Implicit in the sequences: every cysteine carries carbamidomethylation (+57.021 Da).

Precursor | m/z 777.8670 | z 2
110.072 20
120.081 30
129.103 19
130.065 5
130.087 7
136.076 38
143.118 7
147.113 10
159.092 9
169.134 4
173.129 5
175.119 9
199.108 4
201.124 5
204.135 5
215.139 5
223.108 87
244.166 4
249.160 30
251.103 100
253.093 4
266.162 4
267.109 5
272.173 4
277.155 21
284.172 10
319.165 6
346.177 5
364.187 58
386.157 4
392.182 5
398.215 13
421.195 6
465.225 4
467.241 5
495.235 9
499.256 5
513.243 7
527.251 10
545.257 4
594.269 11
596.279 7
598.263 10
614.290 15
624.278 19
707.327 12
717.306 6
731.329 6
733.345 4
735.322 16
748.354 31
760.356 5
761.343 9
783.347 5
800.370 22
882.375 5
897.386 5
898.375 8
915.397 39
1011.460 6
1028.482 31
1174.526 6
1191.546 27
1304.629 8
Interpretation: SYLYIDWTDNHK
Conf.: secure, 99%
Also possible: none found
Mods: none; Elemental formula: C72H99N17O22; Intensity explained: 72%; Source protein: Complement C5 (C5, P01031); Protein positions: 463-474; Protein's organism: Homo sapiens
Fragment assignments: 110.072 (Imm-H), 129.103 (y1-H2O), 130.087 (y1-NH3), 136.076 (Imm-Y), 147.113 (y1), 159.092 (Imm-W), 223.108 (a2), 249.160 (int. YL-CO), 251.103 (b2), 266.162 (y2-H2O), 277.155 (int. YL), 284.172 (y2), 346.177 (b3-H2O), 364.187 (b3), 392.182 (int. YID), 398.215 (y3), 495.235 (y4-H2O), 499.256 (a4), 513.243 (y4), 527.251 (b4), 596.279 (y9++), 614.290 (y5), 783.347 (y6-NH3), 800.370 (y6), 897.386 (y7-H2O), 898.375 (y7-NH3), 915.397 (y7), 1011.460 (y8-NH3), 1028.482 (y8), 1174.526 (y9-NH3), 1191.546 (y9), 1304.629 (y10)

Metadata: The sample was prepared from Homo sapiens. The method of fragmentation was HCD.